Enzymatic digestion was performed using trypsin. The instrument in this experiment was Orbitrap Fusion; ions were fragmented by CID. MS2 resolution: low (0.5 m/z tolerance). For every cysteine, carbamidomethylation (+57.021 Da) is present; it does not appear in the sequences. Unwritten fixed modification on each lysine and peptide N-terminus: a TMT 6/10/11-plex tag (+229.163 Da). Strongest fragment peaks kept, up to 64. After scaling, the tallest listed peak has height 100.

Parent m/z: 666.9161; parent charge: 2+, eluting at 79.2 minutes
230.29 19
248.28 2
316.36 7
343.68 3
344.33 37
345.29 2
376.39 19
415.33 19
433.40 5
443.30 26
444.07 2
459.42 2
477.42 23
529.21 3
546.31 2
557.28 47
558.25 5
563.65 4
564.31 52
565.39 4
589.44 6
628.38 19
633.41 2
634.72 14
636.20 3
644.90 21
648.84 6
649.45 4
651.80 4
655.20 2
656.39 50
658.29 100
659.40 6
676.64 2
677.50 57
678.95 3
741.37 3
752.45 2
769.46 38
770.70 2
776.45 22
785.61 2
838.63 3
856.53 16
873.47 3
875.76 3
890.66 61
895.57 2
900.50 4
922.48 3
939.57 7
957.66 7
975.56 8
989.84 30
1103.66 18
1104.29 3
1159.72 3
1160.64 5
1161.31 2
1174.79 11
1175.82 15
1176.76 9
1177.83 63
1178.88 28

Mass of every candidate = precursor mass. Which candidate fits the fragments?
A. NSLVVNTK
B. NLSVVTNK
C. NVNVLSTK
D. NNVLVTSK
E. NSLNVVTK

C, NVNVLSTK.

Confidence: 0.99
Fragment matches: a1 (316.36); b1 (344.33); y1 (376.39); a2 (415.33); b2 (443.30); y2-H2O (459.42); y2 (477.42); a3 (529.21); y3-H2O (546.31); b3 (557.28); b3 isotope (558.25); y3 (564.31); y3 isotope (565.39); a4 (628.38); b4 (656.39); precursor-H2O++ (658.29); y4 (677.50); b5-NH3 (752.45); b5 (769.46); y5 (776.45); b6-H2O (838.63); b6 (856.53); y6-NH3 (873.47); y6 (890.66); b7-H2O (939.57); b7 (957.66); y7 (989.84)